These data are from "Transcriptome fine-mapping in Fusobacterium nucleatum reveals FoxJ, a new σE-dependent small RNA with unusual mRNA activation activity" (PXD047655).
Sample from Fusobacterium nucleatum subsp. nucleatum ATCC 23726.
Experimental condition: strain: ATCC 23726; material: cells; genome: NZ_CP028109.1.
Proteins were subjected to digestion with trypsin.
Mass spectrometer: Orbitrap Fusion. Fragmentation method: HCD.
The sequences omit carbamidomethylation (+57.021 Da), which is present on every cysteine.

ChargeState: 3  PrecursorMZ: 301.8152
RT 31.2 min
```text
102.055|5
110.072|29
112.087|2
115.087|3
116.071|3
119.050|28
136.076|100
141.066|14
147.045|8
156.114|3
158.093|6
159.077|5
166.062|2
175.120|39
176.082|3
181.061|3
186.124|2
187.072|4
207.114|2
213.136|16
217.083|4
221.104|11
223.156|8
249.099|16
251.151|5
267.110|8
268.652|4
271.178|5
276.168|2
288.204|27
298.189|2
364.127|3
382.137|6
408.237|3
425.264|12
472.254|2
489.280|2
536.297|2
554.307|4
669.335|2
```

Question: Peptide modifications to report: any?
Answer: No modification to report.

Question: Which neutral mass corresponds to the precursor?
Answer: 902.424 Da, i.e. (m/z − 1.00728) × 3.

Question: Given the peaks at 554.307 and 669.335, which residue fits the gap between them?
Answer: The observed gap, 115.028, agrees with the residue mass of aspartate (D), 115.027.

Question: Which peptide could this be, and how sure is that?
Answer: YADEHIR
Confidence: 99%
Competing matches: none in contention

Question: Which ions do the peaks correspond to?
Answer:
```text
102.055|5 immonium E
110.072|29 immonium H
112.087|2 immonium R-NH3
115.087|3 unassigned
116.071|3 unassigned
119.050|28 unassigned
136.076|100 immonium Y
141.066|14 unassigned
147.045|8 unassigned
156.114|3 unassigned
158.093|6 y1-NH3
159.077|5 int AD-CO
166.062|2 unassigned
175.120|39 y1
176.082|3 unassigned
181.061|3 unassigned
186.124|2 unassigned
187.072|4 int AD
207.114|2 a2
213.136|16 y3²⁺
217.083|4 unassigned
221.104|11 unassigned
223.156|8 int HI-CO
249.099|16 int EH-H2O
251.151|5 int HI
267.110|8 int EH
268.652|4 y4-H2O²⁺
271.178|5 y2-NH3
276.168|2 unassigned
288.204|27 y2
298.189|2 unassigned
364.127|3 int DEH-H2O
382.137|6 int DEH
408.237|3 y3-NH3
425.264|12 y3
472.254|2 unassigned
489.280|2 unassigned
536.297|2 y4-H2O
554.307|4 y4
669.335|2 y5
```

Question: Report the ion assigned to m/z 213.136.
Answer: For m/z 213.136, the assignment is y3²⁺: the last 3 residues (HIR), charge 2+.